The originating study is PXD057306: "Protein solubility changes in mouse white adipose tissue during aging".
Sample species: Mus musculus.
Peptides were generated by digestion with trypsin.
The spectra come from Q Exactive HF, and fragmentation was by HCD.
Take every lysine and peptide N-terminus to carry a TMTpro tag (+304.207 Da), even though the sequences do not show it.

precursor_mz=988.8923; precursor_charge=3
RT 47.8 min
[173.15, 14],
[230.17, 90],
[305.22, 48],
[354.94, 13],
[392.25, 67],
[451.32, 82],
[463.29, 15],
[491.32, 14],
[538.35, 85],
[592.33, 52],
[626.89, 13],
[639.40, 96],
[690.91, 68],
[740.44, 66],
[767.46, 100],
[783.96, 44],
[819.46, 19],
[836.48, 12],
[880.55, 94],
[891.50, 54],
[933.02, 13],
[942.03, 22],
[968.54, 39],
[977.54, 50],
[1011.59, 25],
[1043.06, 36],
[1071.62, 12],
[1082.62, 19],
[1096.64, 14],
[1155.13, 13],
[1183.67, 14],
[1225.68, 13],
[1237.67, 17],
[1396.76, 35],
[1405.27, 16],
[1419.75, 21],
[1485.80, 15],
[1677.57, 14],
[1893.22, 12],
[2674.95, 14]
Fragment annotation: 451.32 y1 +K; 538.35 y2 +S; 639.40 y3 +T; 767.46 y4 +Q; 880.55 y5 +I; 1011.59 y6 +M; 1082.62 y7 +A; 1183.67 y8 +T; 1485.80 y11 +STN; 392.25 b1 +S; 463.29 b2 +A; 592.33 b3 +E; 819.46 b5 +LN; 690.91 b7++ +KE; 740.44 b8++ +V; 783.96 b9++ +S; 891.50 b11++ +TN; 942.03 b12++ +T; 977.54 b13++ +A; 1043.06 b14++ +M; 933.02 b12-H2O++; 968.54 b13-H2O++; 1155.13 b16-NH3++; 305.22 tag ion
Top hit: SAELNKEVSTNTAMIQTSK - very high, 99%
Monoisotopic mass: 2963.6419 Da | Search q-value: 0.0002